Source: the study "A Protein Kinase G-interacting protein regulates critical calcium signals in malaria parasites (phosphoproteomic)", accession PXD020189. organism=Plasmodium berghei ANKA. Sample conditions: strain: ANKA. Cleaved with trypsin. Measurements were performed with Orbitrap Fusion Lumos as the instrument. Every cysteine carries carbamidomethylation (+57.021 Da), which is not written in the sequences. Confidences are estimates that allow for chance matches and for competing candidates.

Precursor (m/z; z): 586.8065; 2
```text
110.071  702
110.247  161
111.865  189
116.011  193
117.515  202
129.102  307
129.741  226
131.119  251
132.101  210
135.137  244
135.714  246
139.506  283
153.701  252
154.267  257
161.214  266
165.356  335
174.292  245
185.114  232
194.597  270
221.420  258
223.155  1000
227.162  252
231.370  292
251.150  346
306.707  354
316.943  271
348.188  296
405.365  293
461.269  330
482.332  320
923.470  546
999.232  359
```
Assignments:
y3	348.188
y4	461.269
b2	251.150
y1-18	129.102
a2	223.155
immonium H	110.071
Hits:
  HINAFELSNK, probability 90%
Intensity explained: 30%
Bonds covered: 3 of 9
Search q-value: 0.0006
Protein match: isoleucine--tRNA ligase (PBANKA_1347700, A0A509AT55)
Residues: 108-117
Species: Plasmodium berghei
Order taken from the database: H1-I2, N3-E6, S8-K10